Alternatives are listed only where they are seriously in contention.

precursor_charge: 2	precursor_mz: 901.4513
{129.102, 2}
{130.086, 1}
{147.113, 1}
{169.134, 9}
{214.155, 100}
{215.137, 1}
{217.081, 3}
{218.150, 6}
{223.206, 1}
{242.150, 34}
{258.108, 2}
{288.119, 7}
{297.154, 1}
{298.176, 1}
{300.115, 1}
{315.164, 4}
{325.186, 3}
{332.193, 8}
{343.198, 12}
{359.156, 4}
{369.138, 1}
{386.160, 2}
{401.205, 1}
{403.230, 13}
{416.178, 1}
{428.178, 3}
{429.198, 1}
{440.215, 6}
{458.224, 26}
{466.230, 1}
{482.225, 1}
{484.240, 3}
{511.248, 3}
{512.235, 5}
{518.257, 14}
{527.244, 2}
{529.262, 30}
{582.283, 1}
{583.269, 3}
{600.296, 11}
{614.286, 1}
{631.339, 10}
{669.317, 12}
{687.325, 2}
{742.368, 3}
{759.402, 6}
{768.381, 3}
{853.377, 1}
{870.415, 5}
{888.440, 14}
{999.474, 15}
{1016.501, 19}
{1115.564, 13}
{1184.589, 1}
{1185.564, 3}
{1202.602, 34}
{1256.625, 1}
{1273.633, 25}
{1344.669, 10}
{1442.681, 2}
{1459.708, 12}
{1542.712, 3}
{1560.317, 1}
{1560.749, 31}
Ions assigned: y1 +K = 147.113; y2 +A = 218.150; y3 +N = 332.193; y4 +A = 403.230; y5 +D = 518.257; y6 +L = 631.339; y7 +Q = 759.402; y8 +E = 888.440; y9 +Q = 1016.501; y10 +V = 1115.564; y11 +S = 1202.602; y12 +A = 1273.633; y13 +A = 1344.669; y14 +D = 1459.708; y15 +T = 1560.749; b2 +[+57.0215]-AI = 242.150; b3 +T = 343.198; b4 +D = 458.224; b5 +A = 529.262; b6 +A = 600.296; b7 +S = 687.325; y1-H2O = 129.102; y1-NH3 = 130.086; y3-NH3 = 315.164; y7-NH3 = 742.368; y9-NH3 = 999.474; y11-H2O = 1184.589; y11-NH3 = 1185.564; y14-NH3 = 1442.681; b3-H2O = 325.186; b4-H2O = 440.215; b5-H2O = 511.248; b6-H2O = 582.283; b7-H2O = 669.317; b8-H2O = 768.381; a2 = 214.155; int IT = 215.137; int TD = 217.081; int QE = 258.108; int TDA = 288.119; int TDAA = 359.156; int ITDA = 401.205
Rank 1: [+57.0215]-AITDAASVQEQLDANAK (0.35)

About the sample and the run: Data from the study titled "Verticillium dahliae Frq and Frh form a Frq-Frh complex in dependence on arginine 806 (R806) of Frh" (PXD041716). Organism(s): Verticillium dahliae JR2. Protein digestion was performed with trypsin. Measured on Q Exactive HF. Fragment m/z values are singly charged equivalents where a charge could be assigned, and as recorded otherwise.